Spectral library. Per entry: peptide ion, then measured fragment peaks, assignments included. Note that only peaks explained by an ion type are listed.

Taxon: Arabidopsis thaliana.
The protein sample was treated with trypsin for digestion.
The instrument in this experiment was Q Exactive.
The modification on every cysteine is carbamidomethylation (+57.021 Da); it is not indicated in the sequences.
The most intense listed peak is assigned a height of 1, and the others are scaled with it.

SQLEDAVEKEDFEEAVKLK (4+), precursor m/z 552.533
1464.746 / 0.172 "y12"
1335.702 / 0.223 "y11"
1207.610 / 0.485 "y10"
1189.613 / 0.147 "y10-H2O"
1078.582 / 0.245 "y9"
963.554 / 0.106 "y8"
939.970 / 0.459 "y16++"
930.958 / 0.206 "y16-H2O++"
875.448 / 1.000 "y15++"
866.439 / 0.182 "y15-H2O++"
816.488 / 0.246 "y7"
798.465 / 0.082 "y7-H2O"
782.417 / 0.324 "y13++"
773.406 / 0.080 "y13-H2O++"
732.881 / 0.399 "y12++"
723.874 / 0.281 "y12-H2O++"
687.442 / 0.468 "y6"
668.367 / 0.260 "y11++"
595.316 / 0.041 "y10-H2O++"
558.399 / 0.340 "y5"
502.215 / 0.085 "int EKED"
487.358 / 0.238 "y4"
429.201 / 0.073 "int LEDA"
Reliability: confident, 99%

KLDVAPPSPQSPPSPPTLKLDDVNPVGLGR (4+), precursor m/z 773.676
1282.714 / 0.079 "y12"
1154.617 / 0.229 "y11"
1120.596 / 0.234 "b11"
1103.577 / 0.034 "b11-NH3"
1092.600 / 0.054 "a11"
1085.579 / 0.058 "y21-NH3++"
1041.527 / 0.122 "y10"
1033.561 / 0.043 "b10"
1030.063 / 0.298 "y20++"
986.547 / 1.000 "y19++"
938.021 / 0.411 "y18++"
926.504 / 0.063 "y9"
889.488 / 0.132 "y17++"
845.976 / 0.623 "y16++"
811.482 / 0.095 "y8"
808.459 / 0.356 "b8"
797.446 / 0.033 "y15++"
790.449 / 0.069 "b8-H2O"
762.085 / 0.067 "y22+++"
712.413 / 0.087 "y7"
658.032 / 0.401 "y19+++"
641.863 / 0.020 "y12++"
624.372 / 0.027 "b6"
598.369 / 0.156 "y6"
594.289 / 0.068 "int PPSPQS"
527.322 / 0.144 "b5"
499.322 / 0.021 "a5"
Reliability: confident, 99%

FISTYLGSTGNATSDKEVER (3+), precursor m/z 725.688
1450.670 / 1.000 "y14"
1306.617 / 0.247 "y12"
1205.572 / 0.598 "y11"
1148.561 / 0.173 "y10"
1034.511 / 0.200 "y9"
963.475 / 0.563 "y8"
957.954 / 0.887 "y18++"
862.431 / 0.284 "y7"
782.388 / 0.820 "y15++"
697.337 / 0.343 "y13++"
660.366 / 0.209 "y5"
653.814 / 0.164 "y12++"
603.290 / 0.150 "y11++"
532.270 / 0.115 "y4"
Reliability: confident, 99%